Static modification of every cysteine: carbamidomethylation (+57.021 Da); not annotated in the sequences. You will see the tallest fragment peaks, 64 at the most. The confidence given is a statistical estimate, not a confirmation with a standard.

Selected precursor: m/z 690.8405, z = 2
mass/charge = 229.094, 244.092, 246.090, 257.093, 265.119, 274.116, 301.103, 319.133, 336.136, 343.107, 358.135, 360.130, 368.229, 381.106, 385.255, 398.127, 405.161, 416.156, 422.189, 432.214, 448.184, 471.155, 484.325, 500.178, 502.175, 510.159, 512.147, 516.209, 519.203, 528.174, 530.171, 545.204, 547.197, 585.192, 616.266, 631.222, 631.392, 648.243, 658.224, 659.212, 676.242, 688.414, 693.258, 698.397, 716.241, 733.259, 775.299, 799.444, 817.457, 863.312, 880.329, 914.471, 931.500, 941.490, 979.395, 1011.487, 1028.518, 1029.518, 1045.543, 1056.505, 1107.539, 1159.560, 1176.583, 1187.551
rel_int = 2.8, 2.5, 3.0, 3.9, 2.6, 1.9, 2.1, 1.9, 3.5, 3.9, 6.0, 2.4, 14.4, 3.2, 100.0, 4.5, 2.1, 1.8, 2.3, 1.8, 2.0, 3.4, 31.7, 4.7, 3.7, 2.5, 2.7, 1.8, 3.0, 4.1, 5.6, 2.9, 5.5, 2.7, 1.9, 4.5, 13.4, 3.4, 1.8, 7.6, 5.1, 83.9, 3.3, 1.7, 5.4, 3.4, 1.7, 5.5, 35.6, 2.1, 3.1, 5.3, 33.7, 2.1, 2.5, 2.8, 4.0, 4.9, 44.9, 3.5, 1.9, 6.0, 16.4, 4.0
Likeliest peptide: GFMNNEGFVPLR 99%
Modified residues: none
Molecular formula: C62H93N17O17S
Precursor mass error: +0.6 ppm
Explained intensity: 79%
Bonds covered: 8 of 11
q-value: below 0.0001
Precursor neutral mass: 1379.666 Da
Residues the ladder does not order: G1-F2, P10-R12
Assigned peaks: y3 (385.255), y6 (688.414), y9 (1045.543), y7 (817.457), y8 (931.500), y4 (484.325), y10 (1176.583), y3-17 (368.229), y5 (631.392), internal NNE (358.135), y10-17 (1159.560), b5-17 (547.197), y7-18 (799.444), y8-17 (914.471), b6-17 (676.242), y9-17+i (1029.518), y9-17 (1028.518), b3 (336.136), b7-17 (733.259), b8-17 (880.329), internal MN (246.090), internal NN (229.094), internal NE (244.092), b9-17 (979.395), internal NEGF (448.184)

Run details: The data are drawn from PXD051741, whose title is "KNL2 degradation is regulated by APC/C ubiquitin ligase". The sample derives from Arabidopsis thaliana. The sample: extract: IgG bead affinity purification, in-gel tryptic digest. Proteins were proteolysed with trypsin. Instrument | maXis.